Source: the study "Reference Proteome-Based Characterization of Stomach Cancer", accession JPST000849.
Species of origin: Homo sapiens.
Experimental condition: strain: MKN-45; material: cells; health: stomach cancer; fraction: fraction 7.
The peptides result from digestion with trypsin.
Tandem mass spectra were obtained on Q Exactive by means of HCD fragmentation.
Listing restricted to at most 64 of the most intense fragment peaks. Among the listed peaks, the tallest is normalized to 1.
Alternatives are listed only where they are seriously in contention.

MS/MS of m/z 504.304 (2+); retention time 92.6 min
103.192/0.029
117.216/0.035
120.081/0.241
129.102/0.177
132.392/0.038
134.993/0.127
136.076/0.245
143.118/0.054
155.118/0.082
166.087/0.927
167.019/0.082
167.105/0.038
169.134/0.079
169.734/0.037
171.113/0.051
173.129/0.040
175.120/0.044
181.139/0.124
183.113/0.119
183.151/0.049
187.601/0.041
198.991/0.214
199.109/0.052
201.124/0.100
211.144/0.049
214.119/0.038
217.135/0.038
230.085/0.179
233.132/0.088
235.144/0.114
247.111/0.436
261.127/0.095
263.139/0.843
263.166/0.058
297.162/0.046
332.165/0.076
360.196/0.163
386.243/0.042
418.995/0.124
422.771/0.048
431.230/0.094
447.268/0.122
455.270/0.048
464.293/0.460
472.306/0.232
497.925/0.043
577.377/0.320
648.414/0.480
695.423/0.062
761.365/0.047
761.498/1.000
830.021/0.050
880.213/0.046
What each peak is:
ion	m/z
y1 +R[+6.0201]	181.139
y4 +PSV	464.293
y5 +L	577.377
y6 +A	648.414
y7 +L	761.498
b2 +VM[+15.9949]	247.111
b3 +L	360.196
b4 +A	431.230
y4-NH3	447.268
b2-CH4SO	183.113
p-CH4SO^2	472.306
internal M[+15.9949]LA	332.165
Assignment: VM[+15.9949]LALPSVR[+6.0201]
How sure: 0.99
Cleavages seen: 5 of 8
Protein match: Protein phosphatase 1 regulatory subunit 7 (PPP1R7, Q15435)
Position in protein: 343-351
Organism: Homo sapiens